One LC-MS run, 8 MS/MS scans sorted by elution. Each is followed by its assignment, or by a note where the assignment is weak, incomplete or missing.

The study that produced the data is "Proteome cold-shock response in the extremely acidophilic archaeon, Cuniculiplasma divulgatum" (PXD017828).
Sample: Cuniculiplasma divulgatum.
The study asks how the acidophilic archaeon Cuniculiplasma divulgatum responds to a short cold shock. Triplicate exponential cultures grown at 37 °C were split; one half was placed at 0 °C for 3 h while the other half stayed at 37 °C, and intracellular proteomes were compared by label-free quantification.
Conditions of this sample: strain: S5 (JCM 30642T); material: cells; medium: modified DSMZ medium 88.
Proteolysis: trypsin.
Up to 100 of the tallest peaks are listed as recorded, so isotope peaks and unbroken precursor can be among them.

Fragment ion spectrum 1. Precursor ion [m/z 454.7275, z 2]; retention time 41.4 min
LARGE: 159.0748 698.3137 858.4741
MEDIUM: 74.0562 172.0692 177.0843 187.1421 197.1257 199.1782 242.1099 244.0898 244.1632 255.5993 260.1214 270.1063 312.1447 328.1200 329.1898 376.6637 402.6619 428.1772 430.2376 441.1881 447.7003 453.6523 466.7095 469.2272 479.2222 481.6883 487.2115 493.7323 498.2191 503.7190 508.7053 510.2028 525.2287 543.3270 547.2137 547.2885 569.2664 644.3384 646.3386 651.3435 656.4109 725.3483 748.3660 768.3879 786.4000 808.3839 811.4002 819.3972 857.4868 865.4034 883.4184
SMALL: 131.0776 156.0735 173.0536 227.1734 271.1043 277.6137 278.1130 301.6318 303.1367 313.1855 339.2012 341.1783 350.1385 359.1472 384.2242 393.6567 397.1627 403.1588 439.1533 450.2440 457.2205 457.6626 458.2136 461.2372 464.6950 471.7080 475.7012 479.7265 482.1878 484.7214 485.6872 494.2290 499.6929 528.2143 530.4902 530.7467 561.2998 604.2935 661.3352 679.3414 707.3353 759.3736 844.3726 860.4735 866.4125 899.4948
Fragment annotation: y5 = 525.2287, b2 +GN = 172.0692, b4 +VI = 384.2242, b5 +Y = 547.2885, b6 +N = 661.3352, b7 +S = 748.3660, b8 +A = 819.3972
Hits:
* GNVIYNSAA - 90%
Formula: C39H61N11O14
Backbone bonds with an ion: 6 of 8
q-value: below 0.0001
Order taken from the database: G1-N2, V3-I4

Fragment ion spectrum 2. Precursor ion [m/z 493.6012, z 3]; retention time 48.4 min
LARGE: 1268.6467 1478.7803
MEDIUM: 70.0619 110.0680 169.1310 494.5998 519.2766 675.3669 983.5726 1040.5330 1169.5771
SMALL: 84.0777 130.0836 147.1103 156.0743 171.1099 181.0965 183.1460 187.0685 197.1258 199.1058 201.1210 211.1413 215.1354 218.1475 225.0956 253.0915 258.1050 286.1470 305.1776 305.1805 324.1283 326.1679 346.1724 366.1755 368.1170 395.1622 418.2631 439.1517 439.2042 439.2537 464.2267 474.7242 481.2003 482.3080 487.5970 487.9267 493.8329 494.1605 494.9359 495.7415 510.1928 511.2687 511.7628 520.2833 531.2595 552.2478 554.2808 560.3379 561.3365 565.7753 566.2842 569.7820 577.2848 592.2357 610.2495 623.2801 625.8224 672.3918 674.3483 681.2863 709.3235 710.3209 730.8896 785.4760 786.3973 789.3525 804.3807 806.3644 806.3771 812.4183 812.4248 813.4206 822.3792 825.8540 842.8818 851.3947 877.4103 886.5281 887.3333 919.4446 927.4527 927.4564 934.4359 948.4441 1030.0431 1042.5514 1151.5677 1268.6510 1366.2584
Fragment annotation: y1 +K = 147.1103, y2 +A = 218.1475, y3 +S = 305.1805, y4 +I = 418.2631, y6 +AA = 560.3379, y7 +D = 675.3669, y8 +H = 812.4248, y9 +D = 927.4527, y9(2+) = 464.2267, y10 +L = 1040.5330, y11 +E = 1169.5771, y12 +V = 1268.6467, b2 +LP = 211.1413, b4 +VE = 439.2537, b8 = 919.4446, b9(2+) +A = 495.7415, b10(2+) +A = 531.2595, y1-17 = 130.0836, y2-17 = 201.1210, y10-18(2+) = 511.7628, y11-18 = 1151.5677, y12-18(2+) = 625.8224, y13-18(2+) = 674.3483, b7-18 = 786.3973, a2 = 183.1460, parent-18(3+) = 487.5970, parent = 1478.7803, internal DAA = 258.1050, internal HDA = 324.1283, internal PVE = 326.1679, internal LDH = 366.1755, internal DHD = 368.1170, internal DHDA = 439.1517, internal LDHD = 481.2003, internal PVELD = 554.2808, imm. H = 110.0680, parent-18(3+)+i = 487.9267, y6+i = 561.3365
Hits:
* LPVELDHDAAISAK - 99%
Formula: C65H107N17O22
Backbone bonds with an ion: 12 of 13
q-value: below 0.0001
Protein's organism: Cuniculiplasma divulgatum
Order taken from the database: L1-P2

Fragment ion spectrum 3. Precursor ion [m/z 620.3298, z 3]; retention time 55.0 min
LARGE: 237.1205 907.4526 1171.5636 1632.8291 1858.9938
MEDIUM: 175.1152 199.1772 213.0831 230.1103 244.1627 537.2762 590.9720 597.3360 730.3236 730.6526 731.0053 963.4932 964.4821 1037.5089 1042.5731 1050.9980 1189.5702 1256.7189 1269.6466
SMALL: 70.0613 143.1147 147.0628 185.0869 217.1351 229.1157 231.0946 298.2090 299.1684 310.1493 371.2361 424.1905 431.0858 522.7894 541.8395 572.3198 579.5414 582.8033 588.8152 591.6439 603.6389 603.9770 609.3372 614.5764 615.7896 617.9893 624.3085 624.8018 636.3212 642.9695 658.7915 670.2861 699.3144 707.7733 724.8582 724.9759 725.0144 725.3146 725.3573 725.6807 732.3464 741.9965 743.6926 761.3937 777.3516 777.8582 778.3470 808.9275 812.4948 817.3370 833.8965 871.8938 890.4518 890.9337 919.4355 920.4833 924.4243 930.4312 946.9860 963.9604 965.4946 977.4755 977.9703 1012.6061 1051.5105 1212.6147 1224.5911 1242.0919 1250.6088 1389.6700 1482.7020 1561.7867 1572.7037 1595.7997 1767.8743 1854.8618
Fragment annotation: y2 +PK = 244.1627, y14(2+) = 724.8582, y15 +L = 1561.7867, y16 +A = 1632.8291, b3 +LIA = 298.2090, a2 = 199.1772, parent = 1858.9938
Hits:
* LIALAQSMGIETSGKDPK - 60%
* another sequence or form - 40%

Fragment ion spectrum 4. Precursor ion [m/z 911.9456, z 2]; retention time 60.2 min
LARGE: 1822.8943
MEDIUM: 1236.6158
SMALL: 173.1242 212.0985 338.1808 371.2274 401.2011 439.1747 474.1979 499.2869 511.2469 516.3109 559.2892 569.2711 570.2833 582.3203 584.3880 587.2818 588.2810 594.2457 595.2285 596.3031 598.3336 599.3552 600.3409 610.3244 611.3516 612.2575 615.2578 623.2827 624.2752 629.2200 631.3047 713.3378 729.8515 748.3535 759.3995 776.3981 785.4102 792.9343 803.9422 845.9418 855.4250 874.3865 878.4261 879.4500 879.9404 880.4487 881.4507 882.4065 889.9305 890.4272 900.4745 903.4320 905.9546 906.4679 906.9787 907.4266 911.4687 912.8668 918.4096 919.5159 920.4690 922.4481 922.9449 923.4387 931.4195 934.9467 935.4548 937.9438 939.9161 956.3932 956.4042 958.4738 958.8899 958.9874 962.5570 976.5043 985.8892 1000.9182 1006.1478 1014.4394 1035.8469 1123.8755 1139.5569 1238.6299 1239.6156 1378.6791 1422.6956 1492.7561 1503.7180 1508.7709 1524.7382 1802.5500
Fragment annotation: y9 = 976.5043, y10 +Y = 1139.5569, y10(2+) = 570.2833, y11 +P = 1236.6158, y12 +W = 1422.6956, b4 = 401.2011, b5 +W = 587.2818, y9-18 = 958.4738, b5-18 = 569.2711, a5 = 559.2892, parent-17(2+) = 903.4320, parent = 1822.8943, b5+i = 588.2810
Hits:
* IADTWPYSINTEDAVK - 60%
* another sequence or form - 40%

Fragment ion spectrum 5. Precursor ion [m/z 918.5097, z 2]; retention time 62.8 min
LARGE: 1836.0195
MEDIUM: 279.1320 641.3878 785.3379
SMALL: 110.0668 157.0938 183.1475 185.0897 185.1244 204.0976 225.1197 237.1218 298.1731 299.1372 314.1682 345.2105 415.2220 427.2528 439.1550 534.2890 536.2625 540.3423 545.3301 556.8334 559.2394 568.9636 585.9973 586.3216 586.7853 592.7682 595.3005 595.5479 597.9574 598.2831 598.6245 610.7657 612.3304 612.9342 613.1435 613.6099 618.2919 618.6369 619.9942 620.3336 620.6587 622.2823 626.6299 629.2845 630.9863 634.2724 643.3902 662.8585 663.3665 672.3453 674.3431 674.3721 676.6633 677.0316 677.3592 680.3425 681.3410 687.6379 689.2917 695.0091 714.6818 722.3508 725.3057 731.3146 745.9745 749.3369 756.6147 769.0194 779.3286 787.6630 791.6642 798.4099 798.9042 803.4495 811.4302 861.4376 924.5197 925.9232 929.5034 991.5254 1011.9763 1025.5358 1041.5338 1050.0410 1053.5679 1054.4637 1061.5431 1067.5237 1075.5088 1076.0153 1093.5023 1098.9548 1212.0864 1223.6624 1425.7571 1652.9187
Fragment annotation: y5 = 545.3301, y6 +E = 674.3721, y7 +H = 811.4302, y8 +I = 924.5197, y9 +E = 1053.5679, y11 +GL = 1223.6624, y11(2+) = 612.3304, y12(2+) +T = 662.8585, y13 +T = 1425.7571, b2 +SP = 185.0897, b3 +L = 298.1731, parent = 1836.0195
Hits:
* SPLLTTGLEIHEGDLIK - 90%
Formula: C82H138N20O27
Backbone bonds with an ion: 10 of 16
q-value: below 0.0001
Order taken from the database: S1-P2, G7-L8, G13-K17

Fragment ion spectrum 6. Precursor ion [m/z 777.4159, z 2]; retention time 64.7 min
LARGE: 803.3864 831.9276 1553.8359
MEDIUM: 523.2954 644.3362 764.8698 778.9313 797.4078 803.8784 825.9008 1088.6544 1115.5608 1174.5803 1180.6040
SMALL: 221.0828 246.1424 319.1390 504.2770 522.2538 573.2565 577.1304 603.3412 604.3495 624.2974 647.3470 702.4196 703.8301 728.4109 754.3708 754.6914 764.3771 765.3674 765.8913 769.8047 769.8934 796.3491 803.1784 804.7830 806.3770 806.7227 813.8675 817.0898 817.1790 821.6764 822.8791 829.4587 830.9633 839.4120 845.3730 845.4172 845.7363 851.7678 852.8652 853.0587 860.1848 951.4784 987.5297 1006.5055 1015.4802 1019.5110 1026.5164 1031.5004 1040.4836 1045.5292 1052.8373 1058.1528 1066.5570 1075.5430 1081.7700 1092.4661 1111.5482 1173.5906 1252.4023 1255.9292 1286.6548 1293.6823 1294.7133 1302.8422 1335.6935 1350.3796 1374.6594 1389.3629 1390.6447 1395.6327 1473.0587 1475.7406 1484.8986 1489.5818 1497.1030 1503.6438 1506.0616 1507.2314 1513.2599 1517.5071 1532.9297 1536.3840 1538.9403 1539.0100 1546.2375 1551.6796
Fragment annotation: y4 = 504.2770, y5 +V = 603.3412, y6 +V = 702.4196, y9 +SNY = 1066.5570, y10 +N = 1180.6040, y11 +L = 1293.6823, y11(2+) = 647.3470, b8 = 951.4784, parent = 1553.8359, y5+i = 604.3495
Hits:
* FILNSNYVVTLDR - 90%
Formula: C71H112N18O21
Backbone bonds with an ion: 6 of 12
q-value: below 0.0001
Protein's organism: Cuniculiplasma divulgatum
Order taken from the database: F1-I2, S5-Y7, T10-R13

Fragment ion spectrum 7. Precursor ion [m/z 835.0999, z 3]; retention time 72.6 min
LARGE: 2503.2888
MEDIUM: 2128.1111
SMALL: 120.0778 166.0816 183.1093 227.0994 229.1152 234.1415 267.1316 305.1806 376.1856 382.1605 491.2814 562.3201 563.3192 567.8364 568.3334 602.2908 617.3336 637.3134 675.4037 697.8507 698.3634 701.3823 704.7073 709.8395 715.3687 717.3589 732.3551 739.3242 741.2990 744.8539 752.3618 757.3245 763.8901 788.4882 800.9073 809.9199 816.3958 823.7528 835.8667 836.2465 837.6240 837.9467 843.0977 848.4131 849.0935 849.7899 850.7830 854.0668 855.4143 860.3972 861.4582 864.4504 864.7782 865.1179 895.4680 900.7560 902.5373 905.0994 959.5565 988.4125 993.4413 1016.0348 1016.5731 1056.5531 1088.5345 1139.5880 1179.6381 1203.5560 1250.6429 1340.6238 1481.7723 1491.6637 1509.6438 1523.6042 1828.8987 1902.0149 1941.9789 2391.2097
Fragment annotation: y2 +SK = 234.1415, y3 +A = 305.1806, y5 +SV = 491.2814, y6 +A = 562.3201, y7 +L = 675.4037, y8 +L = 788.4882, y9 +N = 902.5373, y10 +G = 959.5565, y11 +G = 1016.5731, y12 +Y = 1179.6381, y15 +SNT = 1481.7723, y16(2+) +H = 809.9199, y19 +LGL = 1902.0149, y20(2+) +E = 1016.0348, y21 +P = 2128.1111, b2 +LD = 229.1152, b3 +F = 376.1856, b5 +PE = 602.2908, b6 +L = 715.3687, b17 = 1828.8987, b18 +L = 1941.9789, y16-18(2+) = 800.9073, parent = 2503.2888, imm. F = 120.0778, y6+i = 563.3192
Hits:
* LDFPELGLHSNTYGGNLLASVASK - 60%
* another sequence or form - 40%

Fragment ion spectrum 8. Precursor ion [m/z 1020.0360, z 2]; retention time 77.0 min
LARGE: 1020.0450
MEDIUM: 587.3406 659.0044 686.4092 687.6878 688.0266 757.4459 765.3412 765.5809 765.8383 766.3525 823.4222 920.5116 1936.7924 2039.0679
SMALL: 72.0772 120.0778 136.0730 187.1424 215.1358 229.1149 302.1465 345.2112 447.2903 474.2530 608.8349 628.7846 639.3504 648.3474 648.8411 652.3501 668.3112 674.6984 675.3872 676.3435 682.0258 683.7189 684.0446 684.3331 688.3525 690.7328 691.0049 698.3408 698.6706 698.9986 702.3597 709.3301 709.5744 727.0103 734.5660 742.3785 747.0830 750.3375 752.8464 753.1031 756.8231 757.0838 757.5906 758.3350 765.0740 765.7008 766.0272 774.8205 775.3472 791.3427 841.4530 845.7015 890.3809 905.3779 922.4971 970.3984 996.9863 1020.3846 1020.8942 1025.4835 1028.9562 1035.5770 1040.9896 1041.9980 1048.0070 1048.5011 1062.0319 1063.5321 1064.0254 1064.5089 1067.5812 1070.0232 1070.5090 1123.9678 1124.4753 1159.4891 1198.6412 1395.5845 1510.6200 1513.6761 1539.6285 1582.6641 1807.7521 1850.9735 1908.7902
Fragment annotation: y6 = 676.3435, y7 +F = 823.4222, y8 +V = 922.4971, y9 +L = 1035.5770, y10 +Y = 1198.6412, b2 +LT = 215.1358, b7 = 742.3785, b8 +V = 841.4530, a2 = 187.1424, parent(2+) = 1020.0450, parent = 2039.0679, imm. Y = 136.0730
Hits:
* LTGIENNVYLVFADTELK - 90%
Formula: C93H147N21O30
Backbone bonds with an ion: 7 of 17
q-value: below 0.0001
Protein's organism: Cuniculiplasma divulgatum
Order taken from the database: L1-T2, G3-N7, A13-K18